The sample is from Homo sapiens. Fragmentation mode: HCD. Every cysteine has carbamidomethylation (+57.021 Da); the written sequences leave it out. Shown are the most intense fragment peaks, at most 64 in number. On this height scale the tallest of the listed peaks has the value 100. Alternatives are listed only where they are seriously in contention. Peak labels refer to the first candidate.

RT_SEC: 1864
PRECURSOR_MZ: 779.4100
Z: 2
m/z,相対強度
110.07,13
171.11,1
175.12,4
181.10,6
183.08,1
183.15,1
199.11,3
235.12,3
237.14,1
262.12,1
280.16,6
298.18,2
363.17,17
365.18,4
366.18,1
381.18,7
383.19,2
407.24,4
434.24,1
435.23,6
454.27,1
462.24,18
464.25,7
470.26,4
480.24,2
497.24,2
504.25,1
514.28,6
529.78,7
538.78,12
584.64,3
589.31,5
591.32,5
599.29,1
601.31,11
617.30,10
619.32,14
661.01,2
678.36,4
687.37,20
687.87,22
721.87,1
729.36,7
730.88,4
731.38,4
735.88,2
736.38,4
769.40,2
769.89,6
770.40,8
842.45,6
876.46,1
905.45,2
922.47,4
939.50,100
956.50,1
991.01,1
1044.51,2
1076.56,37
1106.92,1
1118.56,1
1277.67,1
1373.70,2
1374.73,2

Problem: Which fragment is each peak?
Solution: 110.07 is Imm-H, 171.11 is internal PT-CO, 175.12 is y1, 181.10 is internal PT-H2O, 199.11 is internal PT, 235.12 is internal HP, 237.14 is internal VH, 280.16 is internal PTV-H2O, 298.18 is internal PTV, 365.18 is b4-H2O, 383.19 is b4, 435.23 is internal PTVH, 464.25 is b5-H2O, 470.26 is y8^2, 497.24 is y4-NH3, 514.28 is y4, 529.78 is y9-H2O^2, 538.78 is y9^2, 591.32 is a6, 601.31 is y5, 619.32 is b6, 678.36 is y12-H2O^2, 687.37 is y12^2, 687.87 is y12^2 isotope, 721.87 is y13-H2O^2, 729.36 is y6, 730.88 is y13^2, 731.38 is y13^2 isotope, 770.40 is parent-H2O^2, 842.45 is y7, 922.47 is y8-NH3, 939.50 is y8, 1076.56 is y9

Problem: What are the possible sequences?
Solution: PSPTVHPIQSPQNR [0.99]

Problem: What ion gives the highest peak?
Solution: Peak at m/z 939.50, assigned y8: the last 8 residues (PIQSPQNR), charge 1+.

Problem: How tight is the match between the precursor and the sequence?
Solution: The calculated value is m/z 779.4102, and the resulting error is -0.3 ppm.

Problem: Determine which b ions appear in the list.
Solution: b4 and b6.

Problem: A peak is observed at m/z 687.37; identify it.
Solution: m/z 687.37 corresponds to y12^2, i.e. the last 12 residues (PTVHPIQSPQNR), charge 2+.